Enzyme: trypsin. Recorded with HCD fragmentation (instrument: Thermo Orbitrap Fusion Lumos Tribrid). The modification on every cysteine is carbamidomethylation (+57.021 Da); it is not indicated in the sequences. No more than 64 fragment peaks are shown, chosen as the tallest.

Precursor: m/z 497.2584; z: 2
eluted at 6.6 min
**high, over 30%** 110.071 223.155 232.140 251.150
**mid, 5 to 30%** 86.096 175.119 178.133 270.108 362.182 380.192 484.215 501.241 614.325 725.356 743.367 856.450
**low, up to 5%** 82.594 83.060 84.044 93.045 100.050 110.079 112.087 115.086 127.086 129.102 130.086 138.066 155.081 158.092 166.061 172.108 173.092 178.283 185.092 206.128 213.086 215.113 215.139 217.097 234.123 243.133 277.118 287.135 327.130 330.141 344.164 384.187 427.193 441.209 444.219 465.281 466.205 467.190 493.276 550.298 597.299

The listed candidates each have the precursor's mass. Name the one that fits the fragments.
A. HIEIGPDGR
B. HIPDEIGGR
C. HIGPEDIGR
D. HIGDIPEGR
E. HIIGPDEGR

Answer: A
The counts of b and y ions that match are 11 for A, 5 for B, 5 for C, 5 for D and 6 for E.

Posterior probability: 99%
Assigned peaks: imm E-H2O at 84.044, imm L/I at 86.096, imm H at 110.071, imm R-NH3 at 112.087, int. GP-CO at 127.086, int. GP at 155.081, y1-NH3 at 158.092, y1 at 175.119, int. PD-CO at 185.092, int. PD at 213.086, y2-NH3 at 215.113, int. IE-CO at 215.139, a2 at 223.155, y2 at 232.140, int. IE at 243.133, b2 at 251.150, int. GPD at 270.108, int. GPDG at 327.130, y3-NH3 at 330.141, b3-H2O at 362.182, b3 at 380.192, y4-NH3 at 427.193, y4 at 444.219, a4 at 465.281, y5-NH3 at 484.215, b4 at 493.276, y5 at 501.241, b5 at 550.298, y6-NH3 at 597.299, y6 at 614.325, y7-H2O at 725.356, y7 at 743.367, y8 at 856.450